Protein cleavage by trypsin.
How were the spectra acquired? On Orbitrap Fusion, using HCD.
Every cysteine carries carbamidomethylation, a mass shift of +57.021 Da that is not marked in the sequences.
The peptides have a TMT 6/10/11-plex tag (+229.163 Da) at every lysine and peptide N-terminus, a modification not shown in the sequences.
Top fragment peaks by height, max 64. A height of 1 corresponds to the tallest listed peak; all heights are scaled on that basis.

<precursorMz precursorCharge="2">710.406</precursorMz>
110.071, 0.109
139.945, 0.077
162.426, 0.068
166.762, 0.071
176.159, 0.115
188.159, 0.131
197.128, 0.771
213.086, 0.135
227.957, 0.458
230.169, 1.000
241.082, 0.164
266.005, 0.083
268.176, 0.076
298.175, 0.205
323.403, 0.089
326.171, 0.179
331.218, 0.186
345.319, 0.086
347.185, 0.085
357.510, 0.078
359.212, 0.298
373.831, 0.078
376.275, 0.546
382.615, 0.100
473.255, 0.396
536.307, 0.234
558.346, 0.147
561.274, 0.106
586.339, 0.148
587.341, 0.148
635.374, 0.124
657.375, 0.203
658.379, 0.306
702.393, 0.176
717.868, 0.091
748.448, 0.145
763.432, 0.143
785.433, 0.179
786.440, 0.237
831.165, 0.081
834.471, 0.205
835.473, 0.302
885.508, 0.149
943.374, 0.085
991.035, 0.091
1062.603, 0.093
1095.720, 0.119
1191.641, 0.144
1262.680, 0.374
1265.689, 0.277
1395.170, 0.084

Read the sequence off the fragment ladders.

The neutral mass calculated from the precursor m/z 710.406 and charge 2+ is 1418.797 Da.

With water plus a proton (19.018) as the starting point, the y ladder from the C-terminus reads:
y1 376.275: +357.257 = K(+229.16)
y2 536.307: +160.032 = C(+57.02)
y3 635.374: +99.067 = V
y4 763.432: +128.058 = Q
y5 834.471: +71.039 = A
From the last y ion up to MH+: 585.33 = a gap that this step does not resolve

The b-ion series, read from the N-terminus, with a start of 1.007 (one proton):
b1 359.212: +358.205 = E with the terminal +229.16
b2 473.255: +114.043 = N
b3 586.339: +113.084 = L/I
b4 657.375: +71.036 = A
b5 785.433: +128.058 = Q
From the last b ion to the whole peptide (MH+ - H2O): 616.36 = a gap that this step does not resolve

Result: ENIAQVCK, 1418.796 Da (calculated). Note that the steps do not separate L from I.

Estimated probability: 99%
Peak labels:
* 230.169 = intact tag
* 376.275 = y1
* 473.255 = b2
* 359.212 = b1
* 536.307 = y2
* 834.471 = y5
* 657.375 = b4
* 331.218 = a1
* 785.433 = b5
* 586.339 = b3
* 558.346 = a3
* 763.432 = y4
* 635.374 = y3